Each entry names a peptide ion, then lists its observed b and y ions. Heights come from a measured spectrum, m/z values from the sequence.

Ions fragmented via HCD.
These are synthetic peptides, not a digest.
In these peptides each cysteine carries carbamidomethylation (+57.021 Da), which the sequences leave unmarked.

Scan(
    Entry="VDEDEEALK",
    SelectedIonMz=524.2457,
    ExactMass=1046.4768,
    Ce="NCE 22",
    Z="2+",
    msms={
    833.39: (9999, "y7"),
    215.10: (8398, "b2"),
    948.42: (8300, "y8"),
    704.35: (3000, "y6"),
    147.11: (1200, "y1"),
    344.15: (1100, "b3"),
    589.32: (1000, "y5"),
    460.28: (600, "y4"),
    474.71: (600, "y8²⁺"),
    260.20: (500, "y2"),
    331.23: (500, "y3"),
    459.17: (500, "b4"),
    417.20: (400, "y7²⁺"),
    901.38: (400, "b8"),
    588.21: (200, "b5"),
    788.29: (200, "b7"),
    717.26: (100, "b6")
}
)

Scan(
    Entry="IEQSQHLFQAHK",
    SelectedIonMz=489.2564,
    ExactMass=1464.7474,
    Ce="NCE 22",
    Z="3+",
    msms={
    612.32: (9999, "y10²⁺"),
    676.84: (8964, "y11²⁺"),
    243.13: (4482, "b2"),
    548.29: (2413, "y9²⁺"),
    630.34: (690, "y5"),
    371.19: (345, "b3")
}
)

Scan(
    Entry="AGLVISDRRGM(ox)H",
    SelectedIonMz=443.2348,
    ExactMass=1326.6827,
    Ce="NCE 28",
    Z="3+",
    msms={
    543.78: (9999, "y9²⁺"),
    628.83: (8598, "y11²⁺"),
    494.24: (7499, "y8²⁺"),
    600.32: (3601, "y10²⁺"),
    156.08: (1899, "y1"),
    336.67: (1899, "y5²⁺"),
    242.15: (1700, "b3"),
    437.70: (900, "y7²⁺"),
    586.81: (900, "b11²⁺"),
    129.07: (800, "b2"),
    341.22: (300, "b4"),
    513.30: (100, "b10²⁺")
}
)

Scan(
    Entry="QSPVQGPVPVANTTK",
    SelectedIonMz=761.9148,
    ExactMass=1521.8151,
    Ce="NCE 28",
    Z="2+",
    msms={
    654.37: (9999, "y13²⁺"),
    983.55: (9101, "y10"),
    730.41: (6699, "y7"),
    926.53: (4499, "y9"),
    1111.61: (1800, "y11"),
    534.29: (1700, "y5"),
    1307.73: (1600, "y13"),
    412.22: (1500, "b4"),
    556.31: (1400, "y11²⁺"),
    216.10: (1100, "b2"),
    697.89: (900, "y14²⁺"),
    540.28: (800, "b5"),
    463.25: (600, "y4"),
    597.30: (500, "b6"),
    147.11: (400, "y1"),
    248.16: (400, "y2"),
    313.15: (400, "b3"),
    793.42: (400, "b8"),
    1210.68: (400, "y12"),
    349.21: (300, "y3"),
    365.71: (200, "y7²⁺"),
    605.84: (200, "y12²⁺"),
    829.48: (200, "y8")
}
)

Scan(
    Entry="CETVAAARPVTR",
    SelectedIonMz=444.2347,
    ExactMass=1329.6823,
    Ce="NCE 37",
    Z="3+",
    msms={
    521.31: (9999, "y10²⁺"),
    421.25: (7900, "y8²⁺"),
    175.12: (5000, "y1"),
    472.29: (4299, "y4"),
    470.79: (4199, "y9²⁺"),
    585.83: (2600, "y11²⁺"),
    385.74: (2199, "y7²⁺"),
    290.08: (1300, "b2"),
    350.22: (800, "y6²⁺"),
    391.13: (700, "b3"),
    841.50: (500, "y8"),
    236.65: (400, "y4²⁺"),
    276.17: (300, "y2"),
    314.70: (300, "y5²⁺"),
    375.24: (200, "y3")
}
)

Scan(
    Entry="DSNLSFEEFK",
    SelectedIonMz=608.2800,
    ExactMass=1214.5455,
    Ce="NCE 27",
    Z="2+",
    msms={
    786.37: (9999, "y6"),
    699.33: (3501, "y5"),
    317.11: (3401, "b3"),
    899.45: (2300, "y7"),
    294.18: (1500, "y2"),
    203.07: (1300, "b2"),
    1013.49: (1300, "y8"),
    430.19: (1100, "b4"),
    552.27: (1100, "y4"),
    423.22: (700, "y3"),
    147.11: (600, "y1"),
    517.23: (400, "b5"),
    507.25: (200, "y8²⁺"),
    450.23: (100, "y7²⁺")
}
)

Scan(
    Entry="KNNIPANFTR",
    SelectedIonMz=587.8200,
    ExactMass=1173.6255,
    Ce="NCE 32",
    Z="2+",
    msms={
    705.37: (9999, "y6"),
    1046.54: (2199, "y9"),
    932.49: (1700, "y8"),
    470.27: (900, "b4"),
    818.45: (800, "y7"),
    243.15: (500, "b2"),
    175.12: (400, "y1"),
    357.19: (400, "b3"),
    608.32: (300, "y5"),
    353.19: (100, "y6²⁺")
}
)

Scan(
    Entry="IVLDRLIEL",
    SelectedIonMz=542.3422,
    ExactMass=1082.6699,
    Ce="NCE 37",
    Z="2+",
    msms={
    871.52: (9999, "y7"),
    758.44: (2800, "y6"),
    970.59: (2600, "y8"),
    213.16: (1700, "b2"),
    597.37: (1300, "b5"),
    643.41: (1300, "y5"),
    710.46: (1100, "b6"),
    132.10: (900, "y1"),
    823.54: (700, "b7"),
    952.58: (600, "b8"),
    261.14: (100, "y2")
}
)

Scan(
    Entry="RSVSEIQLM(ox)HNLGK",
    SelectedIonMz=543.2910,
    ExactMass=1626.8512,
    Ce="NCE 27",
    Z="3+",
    msms={
    559.28: (9999, "b5"),
    672.37: (5000, "b6"),
    800.43: (3999, "b7"),
    828.44: (3100, "y7"),
    715.36: (2900, "y6"),
    656.33: (2800, "b11²⁺"),
    568.32: (2600, "y5"),
    712.87: (2600, "b12²⁺"),
    741.38: (2600, "b13²⁺"),
    204.13: (2199, "y2"),
    147.11: (1800, "y1"),
    336.69: (1400, "b6²⁺"),
    414.72: (1400, "y7²⁺"),
    478.75: (1300, "y8²⁺"),
    535.29: (1300, "y9²⁺"),
    400.72: (1200, "b7²⁺"),
    956.50: (1200, "y8"),
    431.26: (1000, "y4"),
    457.26: (1000, "b8²⁺"),
    913.51: (800, "b8"),
    317.22: (700, "y3"),
    358.18: (600, "y6²⁺"),
    599.31: (600, "b10²⁺"),
    284.66: (500, "y5²⁺"),
    430.24: (500, "b4"),
    599.82: (500, "y10²⁺"),
    1060.55: (500, "b9"),
    343.21: (400, "b3"),
    216.13: (300, "y4²⁺"),
    530.78: (200, "b9²⁺"),
    736.38: (200, "y13²⁺")
}
)